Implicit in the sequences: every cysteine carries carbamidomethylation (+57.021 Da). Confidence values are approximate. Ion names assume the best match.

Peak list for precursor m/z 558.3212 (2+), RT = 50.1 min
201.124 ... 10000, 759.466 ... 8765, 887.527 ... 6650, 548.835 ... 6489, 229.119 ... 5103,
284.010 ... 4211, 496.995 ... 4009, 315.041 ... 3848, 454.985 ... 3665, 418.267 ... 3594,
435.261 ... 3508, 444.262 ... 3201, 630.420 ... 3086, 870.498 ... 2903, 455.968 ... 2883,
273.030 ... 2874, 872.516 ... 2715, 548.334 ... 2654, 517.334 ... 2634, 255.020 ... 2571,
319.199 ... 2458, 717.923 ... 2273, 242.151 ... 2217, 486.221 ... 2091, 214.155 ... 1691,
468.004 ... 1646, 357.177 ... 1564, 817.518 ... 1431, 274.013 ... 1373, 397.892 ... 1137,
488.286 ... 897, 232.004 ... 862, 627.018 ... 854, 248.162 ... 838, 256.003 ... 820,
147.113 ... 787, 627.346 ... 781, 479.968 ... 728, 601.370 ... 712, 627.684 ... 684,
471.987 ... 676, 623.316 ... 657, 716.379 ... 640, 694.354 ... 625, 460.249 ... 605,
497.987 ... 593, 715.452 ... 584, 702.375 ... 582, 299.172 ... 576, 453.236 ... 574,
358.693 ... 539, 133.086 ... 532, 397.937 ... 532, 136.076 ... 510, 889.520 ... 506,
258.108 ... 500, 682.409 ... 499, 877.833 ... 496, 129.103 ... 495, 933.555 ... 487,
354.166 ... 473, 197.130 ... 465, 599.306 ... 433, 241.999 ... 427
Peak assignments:
- y1 +K, 147.113
- y2 +T, 248.162
- y3 +A, 319.199
- y4 +V, 418.267
- y5 +V, 517.334
- y6 +L, 630.420
- y7 +E, 759.466
- y8 +Q, 887.527
- y8^2, 444.262
- b2 +DL, 229.119
- b3 +Q, 357.177
- b4 +E, 486.221
- b5 +L, 599.306
- y1-18, 129.103
- y8-17, 870.498
- y8-18^2, 435.261
- a2, 201.124
- internal-LQ-28, 214.155
- internal-LQ, 242.151
- internal-QE, 258.108
First choice: DLQELVVATK
Estimated probability: 99%
Other possibilities: none found
Modified residues: none
Explained intensity: 50%
Order taken from the database: D1-L2

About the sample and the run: Species sampled: Homo sapiens. MS2 fragmentation method: HCD.